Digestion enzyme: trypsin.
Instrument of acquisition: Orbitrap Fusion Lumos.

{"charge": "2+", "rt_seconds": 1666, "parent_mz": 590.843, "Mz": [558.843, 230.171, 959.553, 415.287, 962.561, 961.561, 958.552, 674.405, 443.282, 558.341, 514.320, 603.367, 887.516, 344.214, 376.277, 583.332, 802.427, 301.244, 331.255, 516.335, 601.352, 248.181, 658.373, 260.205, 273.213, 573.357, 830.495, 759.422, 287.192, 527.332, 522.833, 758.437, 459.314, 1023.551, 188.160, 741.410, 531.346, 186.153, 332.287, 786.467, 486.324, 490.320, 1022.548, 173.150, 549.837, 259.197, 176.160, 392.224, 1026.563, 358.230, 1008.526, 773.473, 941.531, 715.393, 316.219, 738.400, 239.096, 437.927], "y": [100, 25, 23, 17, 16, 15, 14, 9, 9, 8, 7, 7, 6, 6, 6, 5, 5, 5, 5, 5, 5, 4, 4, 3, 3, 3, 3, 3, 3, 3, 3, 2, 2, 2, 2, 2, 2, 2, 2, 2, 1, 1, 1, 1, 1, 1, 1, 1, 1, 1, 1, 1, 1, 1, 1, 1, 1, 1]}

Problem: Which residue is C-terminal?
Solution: Lysine (K)

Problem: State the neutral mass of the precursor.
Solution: The neutral mass is 1179.671 Da, from (m/z − 1.00728) × 2.

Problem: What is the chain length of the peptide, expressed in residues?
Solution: Its length is 8 residues.

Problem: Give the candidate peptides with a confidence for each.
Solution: [TMT6plex]-GGVASGM[Oxidation]K[TMT6plex] [99%]

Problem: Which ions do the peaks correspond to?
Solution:
mz,ion
376.277,y1 +K[TMT6plex]
738.400,y5
287.192,b1 +[TMT6plex]-G
344.214,b2 +G
443.282,b3 +V
514.320,b4 +A
601.352,b5 +S
658.373,b6 +G
459.314,y2-CH4SO
516.335,y3-CH4SO
603.367,y4-CH4SO
674.405,y5-CH4SO
773.473,y6-CH4SO
830.495,y7-CH4SO
741.410,b7-CH4SO
259.197,a1
316.219,a2
415.287,a3
486.324,a4
573.357,a5
558.843,precursor-CH4SO++
230.171,whole tag

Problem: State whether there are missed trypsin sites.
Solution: Missed sites: 0.

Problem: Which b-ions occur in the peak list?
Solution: b1, b2, b3, b4, b5 and b6.